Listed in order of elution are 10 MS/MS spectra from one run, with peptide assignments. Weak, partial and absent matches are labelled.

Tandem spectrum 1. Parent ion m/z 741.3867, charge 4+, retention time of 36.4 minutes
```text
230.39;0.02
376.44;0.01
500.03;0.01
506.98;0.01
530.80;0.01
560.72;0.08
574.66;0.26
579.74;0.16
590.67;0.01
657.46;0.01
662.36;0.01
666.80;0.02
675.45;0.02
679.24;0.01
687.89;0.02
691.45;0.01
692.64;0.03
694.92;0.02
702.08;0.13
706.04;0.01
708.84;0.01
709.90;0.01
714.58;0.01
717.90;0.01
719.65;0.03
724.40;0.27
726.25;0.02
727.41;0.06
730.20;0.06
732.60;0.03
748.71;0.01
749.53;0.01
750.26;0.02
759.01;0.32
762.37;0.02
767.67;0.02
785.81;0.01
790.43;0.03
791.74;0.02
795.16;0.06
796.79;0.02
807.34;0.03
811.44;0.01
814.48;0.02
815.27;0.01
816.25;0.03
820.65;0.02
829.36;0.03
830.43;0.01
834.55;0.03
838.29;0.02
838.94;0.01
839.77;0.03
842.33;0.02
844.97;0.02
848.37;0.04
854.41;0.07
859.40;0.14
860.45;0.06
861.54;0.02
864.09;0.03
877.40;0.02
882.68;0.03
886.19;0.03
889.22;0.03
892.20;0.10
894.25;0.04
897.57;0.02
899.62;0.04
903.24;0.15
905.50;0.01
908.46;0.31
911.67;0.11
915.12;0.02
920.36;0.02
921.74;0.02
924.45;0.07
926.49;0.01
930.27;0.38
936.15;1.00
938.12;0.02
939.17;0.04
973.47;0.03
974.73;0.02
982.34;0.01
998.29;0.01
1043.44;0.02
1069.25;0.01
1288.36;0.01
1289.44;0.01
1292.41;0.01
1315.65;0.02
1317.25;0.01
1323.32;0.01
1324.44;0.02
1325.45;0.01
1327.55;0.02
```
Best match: (+229.16)-GSSGGSGAK(+229.16)PSDAASEAARPATSTLN(+0.98)R, probability 75%
Fragment annotation: y11^2 579.74, y15^2 759.01, y18^2 908.46, b8 790.43, b9^2 574.66, b14^2 795.16, b16^2 903.24, b19^3 702.08, b25^3 892.20, b26^3 930.27

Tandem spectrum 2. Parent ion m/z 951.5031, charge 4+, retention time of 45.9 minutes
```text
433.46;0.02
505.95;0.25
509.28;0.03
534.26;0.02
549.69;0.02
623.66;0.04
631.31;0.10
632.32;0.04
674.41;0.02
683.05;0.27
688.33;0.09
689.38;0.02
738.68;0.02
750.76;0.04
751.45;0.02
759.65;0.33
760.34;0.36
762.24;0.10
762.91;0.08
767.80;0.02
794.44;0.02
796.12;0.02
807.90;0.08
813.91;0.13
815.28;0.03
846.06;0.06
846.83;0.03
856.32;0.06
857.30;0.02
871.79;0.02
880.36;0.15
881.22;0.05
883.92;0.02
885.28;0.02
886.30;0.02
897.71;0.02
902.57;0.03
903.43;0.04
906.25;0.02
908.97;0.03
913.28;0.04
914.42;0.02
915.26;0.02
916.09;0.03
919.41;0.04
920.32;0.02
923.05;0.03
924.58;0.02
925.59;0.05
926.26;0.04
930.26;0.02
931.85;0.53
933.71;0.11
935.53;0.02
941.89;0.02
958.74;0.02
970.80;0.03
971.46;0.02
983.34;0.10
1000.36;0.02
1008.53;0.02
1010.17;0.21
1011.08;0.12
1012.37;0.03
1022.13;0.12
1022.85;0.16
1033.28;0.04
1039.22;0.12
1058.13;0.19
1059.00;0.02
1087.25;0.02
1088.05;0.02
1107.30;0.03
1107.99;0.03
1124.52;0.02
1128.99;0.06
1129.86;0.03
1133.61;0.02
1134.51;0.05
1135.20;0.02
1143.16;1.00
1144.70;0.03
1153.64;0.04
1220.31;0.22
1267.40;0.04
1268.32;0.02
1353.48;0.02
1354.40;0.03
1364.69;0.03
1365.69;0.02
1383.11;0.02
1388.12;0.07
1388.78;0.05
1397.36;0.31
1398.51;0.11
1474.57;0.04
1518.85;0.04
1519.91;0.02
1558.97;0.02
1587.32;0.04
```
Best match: no peptide assigned

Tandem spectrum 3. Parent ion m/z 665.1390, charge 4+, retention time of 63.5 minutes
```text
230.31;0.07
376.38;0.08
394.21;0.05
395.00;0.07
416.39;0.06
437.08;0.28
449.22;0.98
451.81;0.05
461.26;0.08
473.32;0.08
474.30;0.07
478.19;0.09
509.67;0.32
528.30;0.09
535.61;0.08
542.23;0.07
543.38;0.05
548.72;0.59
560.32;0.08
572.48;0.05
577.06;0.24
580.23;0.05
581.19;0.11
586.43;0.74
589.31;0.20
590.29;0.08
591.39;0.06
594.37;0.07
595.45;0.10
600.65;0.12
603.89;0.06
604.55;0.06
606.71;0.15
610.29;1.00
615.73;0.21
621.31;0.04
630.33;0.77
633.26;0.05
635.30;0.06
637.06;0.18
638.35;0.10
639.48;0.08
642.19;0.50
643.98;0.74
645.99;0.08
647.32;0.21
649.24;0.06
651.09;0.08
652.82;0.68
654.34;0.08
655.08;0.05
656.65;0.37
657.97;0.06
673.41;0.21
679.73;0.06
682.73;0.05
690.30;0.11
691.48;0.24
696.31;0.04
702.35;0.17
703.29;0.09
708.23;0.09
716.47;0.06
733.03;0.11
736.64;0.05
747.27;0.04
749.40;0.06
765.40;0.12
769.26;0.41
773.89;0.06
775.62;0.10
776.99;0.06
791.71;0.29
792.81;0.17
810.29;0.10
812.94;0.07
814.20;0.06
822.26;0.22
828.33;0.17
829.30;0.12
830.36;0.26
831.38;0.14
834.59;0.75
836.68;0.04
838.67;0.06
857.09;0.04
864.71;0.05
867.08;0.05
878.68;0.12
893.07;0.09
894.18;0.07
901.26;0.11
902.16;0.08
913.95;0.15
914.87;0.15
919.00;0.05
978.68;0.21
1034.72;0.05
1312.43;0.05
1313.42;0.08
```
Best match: (+229.16)-VK(+229.16)ADK(+229.16)DSPNLAQLQQASR as its M+1 isotope, probability 80%; alternatively (+229.16)-VK(+229.16)ADK(+229.16)DSPNLAQ(+0.98)LQQASR, probability 5%
The 1 Da shift has two readings: isotope or deamidation.
Fragment annotation (top candidate): y4 461.26, y5 589.31, y6 702.35, y7 830.36, y8 901.26, y12^2 656.65, y14^2 893.07, b4^2 437.08, b5^2 615.73, b7^2 716.47, b9^2 822.26, b9^3 548.72, b10^2 878.68, b10^3 586.43, b11^2 913.95, b12^3 652.82, b13^2 1034.72, b13^3 690.30, b14^3 733.03, b15^3 775.62, b17^3 828.33, y5+i 590.29, y6+i 703.29, y7+i 831.38, y8+i 902.16

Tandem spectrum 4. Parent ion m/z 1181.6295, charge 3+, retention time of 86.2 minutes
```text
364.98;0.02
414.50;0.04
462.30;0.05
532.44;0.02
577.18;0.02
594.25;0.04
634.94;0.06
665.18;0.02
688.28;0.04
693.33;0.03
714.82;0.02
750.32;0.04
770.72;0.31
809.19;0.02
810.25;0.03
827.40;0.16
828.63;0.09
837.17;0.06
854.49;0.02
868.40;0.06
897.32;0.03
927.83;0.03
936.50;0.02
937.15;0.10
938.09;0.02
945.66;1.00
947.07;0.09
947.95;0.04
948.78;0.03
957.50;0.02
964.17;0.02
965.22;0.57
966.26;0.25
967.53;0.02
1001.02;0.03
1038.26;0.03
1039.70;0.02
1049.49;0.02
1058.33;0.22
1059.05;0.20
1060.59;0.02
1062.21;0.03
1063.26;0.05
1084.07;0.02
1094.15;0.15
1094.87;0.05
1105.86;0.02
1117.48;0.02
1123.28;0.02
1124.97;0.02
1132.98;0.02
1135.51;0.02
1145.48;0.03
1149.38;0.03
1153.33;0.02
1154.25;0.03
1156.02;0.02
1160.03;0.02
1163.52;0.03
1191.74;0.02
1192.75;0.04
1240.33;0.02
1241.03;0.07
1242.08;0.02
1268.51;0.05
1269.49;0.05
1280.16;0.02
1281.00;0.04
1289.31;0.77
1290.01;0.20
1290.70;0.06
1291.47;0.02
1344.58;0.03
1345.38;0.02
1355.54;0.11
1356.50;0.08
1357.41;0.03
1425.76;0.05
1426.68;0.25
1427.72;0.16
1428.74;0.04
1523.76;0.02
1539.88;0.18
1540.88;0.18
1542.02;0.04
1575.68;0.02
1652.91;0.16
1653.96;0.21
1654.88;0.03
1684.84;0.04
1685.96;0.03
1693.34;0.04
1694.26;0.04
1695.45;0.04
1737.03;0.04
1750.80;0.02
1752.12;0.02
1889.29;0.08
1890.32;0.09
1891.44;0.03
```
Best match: (+229.16)-YGGSVGSQPPPVAPEPGPVPSSPSQEPPTK(+229.16)R as its M+1 isotope, probability 85%; alternatively (+229.16)-YGGSVGSQ(+0.98)PPPVAPEPGPVPSSPSQEPPTK(+229.16)R, probability 10%; alternatively (+229.16)-YGGSVGSQPPPVAPEPGPVPSSPSQ(+0.98)EPPTK(+229.16)R, probability 5%
The 1 Da shift has two readings: isotope or deamidation.
Calculated mass: 3540.8618 Da
Order taken from the database: Y1-S4, S7-Q8, P9-A13, P16-G17, P18-V19, P20-S22, P23-E26, P27-R31
Fragment annotation (top candidate): y5 827.40, y9 1268.51, y9^2 634.94, y12 1539.88, y12^2 770.72, y14^2 868.40, y16^2 945.66, y18^2 1058.33, y23^2 1289.31, b4 594.25, b5 693.33, b6 750.32, b8 965.22, b13 1426.68, b14 1523.76, b15 1652.91, y19^2 or b21^2 1094.15, b12 or y10 1355.54, b8+i 966.26, y9+i 1269.49, b13+i 1427.72, y12+i 1540.88, b15+i 1653.96

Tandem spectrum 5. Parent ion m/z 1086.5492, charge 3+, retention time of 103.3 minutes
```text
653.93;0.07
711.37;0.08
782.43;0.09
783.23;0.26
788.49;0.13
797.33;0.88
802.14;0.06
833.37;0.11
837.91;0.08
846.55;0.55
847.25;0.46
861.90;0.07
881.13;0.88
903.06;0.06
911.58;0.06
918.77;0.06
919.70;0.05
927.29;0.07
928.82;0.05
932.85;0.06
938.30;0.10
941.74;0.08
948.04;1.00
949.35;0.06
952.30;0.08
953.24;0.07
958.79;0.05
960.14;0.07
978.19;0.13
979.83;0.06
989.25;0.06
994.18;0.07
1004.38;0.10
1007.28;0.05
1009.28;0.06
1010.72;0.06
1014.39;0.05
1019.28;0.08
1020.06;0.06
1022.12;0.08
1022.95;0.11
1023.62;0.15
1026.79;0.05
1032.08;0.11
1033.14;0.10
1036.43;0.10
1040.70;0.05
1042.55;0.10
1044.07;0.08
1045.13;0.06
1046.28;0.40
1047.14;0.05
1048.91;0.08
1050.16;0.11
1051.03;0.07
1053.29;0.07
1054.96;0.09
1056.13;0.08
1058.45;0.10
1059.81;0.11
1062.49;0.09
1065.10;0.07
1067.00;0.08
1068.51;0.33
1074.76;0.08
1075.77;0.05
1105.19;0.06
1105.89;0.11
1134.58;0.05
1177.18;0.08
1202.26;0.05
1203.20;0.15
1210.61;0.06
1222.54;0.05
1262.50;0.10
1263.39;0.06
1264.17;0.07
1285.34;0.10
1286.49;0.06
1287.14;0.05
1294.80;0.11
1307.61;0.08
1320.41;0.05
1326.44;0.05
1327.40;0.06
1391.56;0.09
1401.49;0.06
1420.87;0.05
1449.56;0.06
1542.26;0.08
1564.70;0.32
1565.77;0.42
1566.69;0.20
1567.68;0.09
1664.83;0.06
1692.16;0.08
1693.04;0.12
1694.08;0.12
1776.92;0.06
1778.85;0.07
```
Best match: (+229.16)-K(+229.16)FLVTSATNGDVPC(+57.02)SDTTGIQEDADR as its M+2 isotope, probability 90%; alternatively (+229.16)-K(+229.16)FLVTSATN(+0.98)GDVPC(+57.02)SDTTGIQEDADR as its M+1 isotope, probability 5%
The 1 Da shift has two readings: isotope or deamidation.
Calculated mass: 3254.6131 Da
Order taken from the database: K1-T5, S6-N9, P13-C14, S15-T17, Q21-R26
Fragment annotation (top candidate): y7 846.55, y9 1004.38, y12 1307.61, y14 1564.70, y14^2 783.23, y16 1778.85, y21^2 1105.19, b9 1420.87, b9^2 711.37, b11^2 797.33, b12 1692.16, b18^2 1177.18, b20^2 1262.50, y16-H2O^2 881.13

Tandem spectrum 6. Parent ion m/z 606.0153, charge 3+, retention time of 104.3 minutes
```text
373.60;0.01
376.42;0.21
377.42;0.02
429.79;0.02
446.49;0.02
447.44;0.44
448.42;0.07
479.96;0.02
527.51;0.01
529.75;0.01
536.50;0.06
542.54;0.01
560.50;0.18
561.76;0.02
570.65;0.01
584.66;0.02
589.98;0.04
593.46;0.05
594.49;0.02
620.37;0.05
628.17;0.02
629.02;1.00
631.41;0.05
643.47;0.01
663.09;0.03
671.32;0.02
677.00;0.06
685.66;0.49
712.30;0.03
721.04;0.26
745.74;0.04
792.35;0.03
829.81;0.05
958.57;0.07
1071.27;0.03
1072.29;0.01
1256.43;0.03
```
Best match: (+229.16)-LGENN(+0.98)AELNALAK(+229.16), probability 80%; alternatively (+229.16)-LGEN(+0.98)NAELNALAK(+229.16), probability 15%
The doubt is over which residue is modified.
Fragment annotation (top candidate): y1 376.42, y2 447.44, y3 560.50, y4 631.41, y5 745.74, y6^2 429.79, b4 643.47, b7 958.57, b7^2 479.96, b8^2 536.50, b9^2 593.46, b10^2 629.02, b11^2 685.66, b12^2 721.04, y1+i 377.42, y2+i 448.42

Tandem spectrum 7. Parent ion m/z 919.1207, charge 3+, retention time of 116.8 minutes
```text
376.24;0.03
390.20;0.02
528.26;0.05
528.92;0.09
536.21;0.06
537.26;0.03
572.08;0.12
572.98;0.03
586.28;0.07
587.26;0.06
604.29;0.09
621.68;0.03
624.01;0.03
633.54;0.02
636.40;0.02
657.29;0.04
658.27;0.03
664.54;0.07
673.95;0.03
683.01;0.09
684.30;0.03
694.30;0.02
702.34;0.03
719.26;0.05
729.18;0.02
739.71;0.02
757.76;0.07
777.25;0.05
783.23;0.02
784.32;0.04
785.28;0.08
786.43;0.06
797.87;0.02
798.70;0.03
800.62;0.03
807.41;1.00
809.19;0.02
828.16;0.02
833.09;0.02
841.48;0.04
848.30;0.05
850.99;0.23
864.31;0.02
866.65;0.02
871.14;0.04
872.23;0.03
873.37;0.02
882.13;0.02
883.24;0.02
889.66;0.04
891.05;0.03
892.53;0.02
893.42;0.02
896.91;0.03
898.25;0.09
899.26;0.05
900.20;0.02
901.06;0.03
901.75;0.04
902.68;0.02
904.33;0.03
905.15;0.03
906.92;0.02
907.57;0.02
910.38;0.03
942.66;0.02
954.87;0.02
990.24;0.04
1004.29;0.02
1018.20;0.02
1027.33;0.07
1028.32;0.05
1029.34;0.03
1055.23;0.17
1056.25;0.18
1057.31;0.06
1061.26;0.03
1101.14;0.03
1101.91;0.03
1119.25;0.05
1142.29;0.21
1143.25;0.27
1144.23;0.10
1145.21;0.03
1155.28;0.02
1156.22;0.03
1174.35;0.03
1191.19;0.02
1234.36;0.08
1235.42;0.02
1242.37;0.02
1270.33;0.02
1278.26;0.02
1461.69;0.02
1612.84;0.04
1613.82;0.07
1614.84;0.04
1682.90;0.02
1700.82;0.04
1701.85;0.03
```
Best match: (+229.16)-C(+57.02)PVAQ(+0.98)LEQDDQVSPSSTFC(+57.02)K(+229.16), probability 50%; alternatively (+229.16)-C(+57.02)PVAQLEQ(+0.98)DDQVSPSSTFC(+57.02)K(+229.16), probability 25%; alternatively (+229.16)-C(+57.02)PVAQLEQDDQ(+0.98)VSPSSTFC(+57.02)K(+229.16), probability 10%
The doubt is over which residue is modified.
Fragment annotation (top candidate): y1 376.24, y2 536.21, y3 683.01, y4 784.32, y7 1055.23, y8 1142.29, y8^2 572.08, b1 390.20, b3 586.28, b4 657.29, b12^2 807.41, b13^2 850.99, y2+i 537.26

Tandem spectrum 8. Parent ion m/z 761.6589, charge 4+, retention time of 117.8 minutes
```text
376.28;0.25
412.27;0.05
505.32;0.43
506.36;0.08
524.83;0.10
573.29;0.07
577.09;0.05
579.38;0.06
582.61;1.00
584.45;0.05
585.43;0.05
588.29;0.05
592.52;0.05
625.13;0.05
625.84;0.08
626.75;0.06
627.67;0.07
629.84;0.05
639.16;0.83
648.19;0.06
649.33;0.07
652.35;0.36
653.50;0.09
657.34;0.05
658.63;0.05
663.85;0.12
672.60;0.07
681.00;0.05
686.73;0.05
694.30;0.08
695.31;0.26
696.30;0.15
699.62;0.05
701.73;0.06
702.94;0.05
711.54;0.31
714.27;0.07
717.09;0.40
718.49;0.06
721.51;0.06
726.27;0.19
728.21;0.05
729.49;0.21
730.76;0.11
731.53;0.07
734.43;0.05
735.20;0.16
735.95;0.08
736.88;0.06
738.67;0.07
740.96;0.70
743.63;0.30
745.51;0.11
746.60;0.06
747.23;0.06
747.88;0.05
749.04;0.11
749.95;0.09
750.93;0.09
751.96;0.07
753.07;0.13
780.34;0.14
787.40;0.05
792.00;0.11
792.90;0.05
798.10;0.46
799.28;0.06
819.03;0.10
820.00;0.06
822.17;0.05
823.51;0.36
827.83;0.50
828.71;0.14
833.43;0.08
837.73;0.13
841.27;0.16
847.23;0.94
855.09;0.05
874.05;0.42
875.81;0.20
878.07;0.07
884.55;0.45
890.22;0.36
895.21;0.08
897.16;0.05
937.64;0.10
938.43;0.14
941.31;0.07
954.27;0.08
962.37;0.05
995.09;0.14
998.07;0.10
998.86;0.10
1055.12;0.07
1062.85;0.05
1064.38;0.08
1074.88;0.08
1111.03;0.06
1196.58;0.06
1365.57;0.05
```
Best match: (+229.16)-HLVDEPQN(+0.98)LIK(+229.16)QNC(+57.02)DQFEK(+229.16), probability 80%; alternatively (+229.16)-HLVDEPQ(+0.98)NLIK(+229.16)QNC(+57.02)DQFEK(+229.16), probability 15%
The doubt is over which residue is modified.
Fragment annotation (top candidate): y1 376.28, y2 505.32, y3 652.35, y4 780.34, y9^2 827.83, y10^2 884.55, b3 579.38, b4 694.30, b5 823.51, b7^2 524.83, b8^2 582.61, b9^2 639.16, b10^2 695.31, b11^2 874.05, b12^2 938.43, b13^2 995.09, b13^3 663.85, b14^3 717.09, b16^2 1196.58, b16^3 798.10, b17^3 847.23, b18^3 890.22, y9-H2O^2 819.03, y2+i 506.36, y3+i 653.50

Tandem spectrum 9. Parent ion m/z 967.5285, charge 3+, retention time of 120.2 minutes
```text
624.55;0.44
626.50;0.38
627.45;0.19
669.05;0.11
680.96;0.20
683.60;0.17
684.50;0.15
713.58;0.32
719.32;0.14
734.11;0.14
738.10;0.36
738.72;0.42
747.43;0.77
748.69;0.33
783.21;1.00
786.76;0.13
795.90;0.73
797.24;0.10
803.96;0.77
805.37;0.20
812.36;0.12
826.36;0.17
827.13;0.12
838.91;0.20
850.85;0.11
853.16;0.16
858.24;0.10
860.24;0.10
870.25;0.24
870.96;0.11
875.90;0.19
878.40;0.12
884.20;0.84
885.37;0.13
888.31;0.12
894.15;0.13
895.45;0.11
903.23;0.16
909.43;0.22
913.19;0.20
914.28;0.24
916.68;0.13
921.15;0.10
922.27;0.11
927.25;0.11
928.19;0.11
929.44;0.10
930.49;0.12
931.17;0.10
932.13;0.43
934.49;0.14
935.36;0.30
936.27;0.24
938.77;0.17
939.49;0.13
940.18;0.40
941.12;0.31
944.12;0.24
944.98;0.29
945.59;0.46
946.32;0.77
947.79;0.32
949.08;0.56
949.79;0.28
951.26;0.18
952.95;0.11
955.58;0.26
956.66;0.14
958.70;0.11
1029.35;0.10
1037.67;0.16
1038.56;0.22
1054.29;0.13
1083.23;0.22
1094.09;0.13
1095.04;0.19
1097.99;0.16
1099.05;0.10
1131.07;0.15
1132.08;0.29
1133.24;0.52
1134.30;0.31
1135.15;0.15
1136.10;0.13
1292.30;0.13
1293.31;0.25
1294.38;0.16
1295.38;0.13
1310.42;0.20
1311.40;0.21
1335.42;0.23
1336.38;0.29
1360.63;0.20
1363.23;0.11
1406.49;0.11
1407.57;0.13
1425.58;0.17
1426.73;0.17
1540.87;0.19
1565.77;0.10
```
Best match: (+229.16)-SK(+229.16)ELTTEIDN(+0.98)NIEQISSYK(+229.16), probability 80%; alternatively (+229.16)-SK(+229.16)ELTTEIDNN(+0.98)IEQISSYK(+229.16), probability 15%
The doubt is over which residue is modified.
Fragment annotation (top candidate): y3 626.50, y4 713.58, y11 1540.87, b4 916.68, b7^2 624.55, b9^2 738.72, b10^2 795.90, b11^2 853.16, b15^2 1095.04, y3+i 627.45

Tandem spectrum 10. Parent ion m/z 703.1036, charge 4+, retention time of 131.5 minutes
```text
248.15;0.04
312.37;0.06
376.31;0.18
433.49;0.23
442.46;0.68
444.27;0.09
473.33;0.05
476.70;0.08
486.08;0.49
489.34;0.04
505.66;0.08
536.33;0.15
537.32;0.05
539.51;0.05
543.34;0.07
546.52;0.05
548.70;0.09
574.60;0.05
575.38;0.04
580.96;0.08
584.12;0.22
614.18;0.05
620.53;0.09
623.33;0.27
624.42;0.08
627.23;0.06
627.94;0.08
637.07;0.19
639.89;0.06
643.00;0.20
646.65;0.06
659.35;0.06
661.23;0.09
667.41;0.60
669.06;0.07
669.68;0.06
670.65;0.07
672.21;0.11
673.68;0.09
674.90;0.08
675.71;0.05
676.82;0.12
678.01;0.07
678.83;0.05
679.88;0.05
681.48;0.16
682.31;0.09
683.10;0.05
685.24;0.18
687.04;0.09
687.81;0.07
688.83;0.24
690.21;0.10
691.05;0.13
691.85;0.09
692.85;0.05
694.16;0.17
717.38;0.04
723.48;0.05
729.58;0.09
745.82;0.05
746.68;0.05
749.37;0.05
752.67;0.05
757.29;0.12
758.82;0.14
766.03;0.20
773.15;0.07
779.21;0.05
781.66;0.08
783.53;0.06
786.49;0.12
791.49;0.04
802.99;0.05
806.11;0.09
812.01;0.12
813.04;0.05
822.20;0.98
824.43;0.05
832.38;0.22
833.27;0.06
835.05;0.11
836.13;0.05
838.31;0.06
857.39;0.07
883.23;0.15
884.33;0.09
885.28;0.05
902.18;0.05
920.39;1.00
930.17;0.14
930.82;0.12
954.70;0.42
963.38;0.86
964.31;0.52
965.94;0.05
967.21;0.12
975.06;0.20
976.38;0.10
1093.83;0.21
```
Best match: (+229.16)-RGFFIC(+57.02)DQPYEPVSPYSC(+57.02)K(+229.16) as its M+1 isotope, probability 99%
Calculated mass: 2807.3817 Da
Order taken from the database: R1-Y10, P12-V13
Fragment annotation: y1 376.31, y2 536.33, y3 623.33, y4 786.49, y5^2 442.46, y6^2 486.08, b10^2 757.29, b11^2 822.20, b13^2 920.39, b14^2 963.38, b16^2 1093.83, b14-H2O^2 954.70, y2+i 537.32, y3+i 624.42

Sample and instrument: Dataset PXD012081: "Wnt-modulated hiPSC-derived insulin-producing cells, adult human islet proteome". The sample originates from Homo sapiens. Sample conditions: run type: fraction series; material: hiPSC-derived pancreatic endocrine cells and adult pancreatic islets (mixed in TMT pool); extract: basic pH reversed-phase peptide fraction. Protein digestion was performed with trypsin. The fragmentation method was CID, and the measurements were made on Orbitrap Fusion. Fragment tolerance: 0.5 m/z.